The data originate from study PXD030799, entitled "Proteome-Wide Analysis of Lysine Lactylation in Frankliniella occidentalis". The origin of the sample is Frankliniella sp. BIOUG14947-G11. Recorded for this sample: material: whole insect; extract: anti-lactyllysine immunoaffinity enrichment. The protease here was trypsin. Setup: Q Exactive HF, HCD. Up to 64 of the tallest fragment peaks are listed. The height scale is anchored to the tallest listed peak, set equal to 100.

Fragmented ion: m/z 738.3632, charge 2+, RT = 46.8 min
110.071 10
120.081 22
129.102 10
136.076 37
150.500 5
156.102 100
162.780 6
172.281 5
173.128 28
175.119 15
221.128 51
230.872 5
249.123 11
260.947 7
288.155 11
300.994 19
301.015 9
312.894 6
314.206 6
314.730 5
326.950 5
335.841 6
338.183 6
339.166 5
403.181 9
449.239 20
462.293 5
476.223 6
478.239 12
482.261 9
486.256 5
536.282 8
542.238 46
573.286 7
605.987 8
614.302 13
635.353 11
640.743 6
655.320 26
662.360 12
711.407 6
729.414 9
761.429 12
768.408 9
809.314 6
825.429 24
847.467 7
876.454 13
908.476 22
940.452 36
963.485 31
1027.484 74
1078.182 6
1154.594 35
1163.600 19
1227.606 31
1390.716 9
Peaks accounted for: 1027.48 y9, 221.13 a2, 542.24 y4, 136.08 immonium Y, 940.45 y8, 963.49 y9-64, 1227.61 y10, 655.32 y5, 825.43 y7, 120.08 immonium F, 449.24 b3, 1163.60 y10-64, 175.12 y1, 614.30 y10^2+, 876.45 y8-64, 478.24 y4-64, 761.43 y7-64, 288.16 internal K(+72.02)S, 249.12 b2, 768.41 y6, 403.18 internal K(+72.02)SD, 338.18 y2
Interpretation: TFK(+72.02)SDGLIGM(+15.99)YR
Conf.: 90%
Theoretical neutral mass: 1474.7126 Da; Error: -0.5 ppm; Share of listed intensity explained: 56%; Bonds covered: 9 of 11; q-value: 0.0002; From protein: ADP/ATP translocase (LOC113203461, A0A6J1S5C5)